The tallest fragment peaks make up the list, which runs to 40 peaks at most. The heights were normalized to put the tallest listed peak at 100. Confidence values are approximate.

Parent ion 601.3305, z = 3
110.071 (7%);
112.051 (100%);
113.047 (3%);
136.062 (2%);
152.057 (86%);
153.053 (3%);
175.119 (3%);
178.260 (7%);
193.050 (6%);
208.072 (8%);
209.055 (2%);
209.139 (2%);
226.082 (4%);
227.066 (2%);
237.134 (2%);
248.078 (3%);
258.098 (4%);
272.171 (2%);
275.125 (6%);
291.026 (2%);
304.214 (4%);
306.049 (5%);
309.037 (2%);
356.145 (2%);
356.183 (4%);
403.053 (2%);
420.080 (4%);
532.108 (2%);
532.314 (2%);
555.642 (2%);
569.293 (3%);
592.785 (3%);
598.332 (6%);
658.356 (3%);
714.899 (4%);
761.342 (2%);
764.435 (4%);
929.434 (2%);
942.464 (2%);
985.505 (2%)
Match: HHVLHDQNVDK[TMTpro]R - 90%
Chemical formula: C71[13C]7H125N25[15N]2O22
Theoretical neutral mass: 1800.9668 Da
Explained intensity: 12%
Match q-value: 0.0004
Fragment ions:
* 110.071 = imm(H)
* 275.125 = b2
* 714.899 = y9^2
* 304.214 = y2^2
* 764.435 = y10^2
* 356.183 = b3-18
* 175.119 = y1
* 658.356 = y8^2
* 532.314 = y6^2
* 555.642 = y11^3

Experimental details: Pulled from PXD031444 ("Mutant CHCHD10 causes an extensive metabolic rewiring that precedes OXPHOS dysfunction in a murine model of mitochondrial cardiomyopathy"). organism=Mus musculus. Recorded for this sample: material: heart. Proteins were proteolysed with trypsin. Mass spectrometer: Orbitrap Fusion Lumos. Fragmentation method: HCD.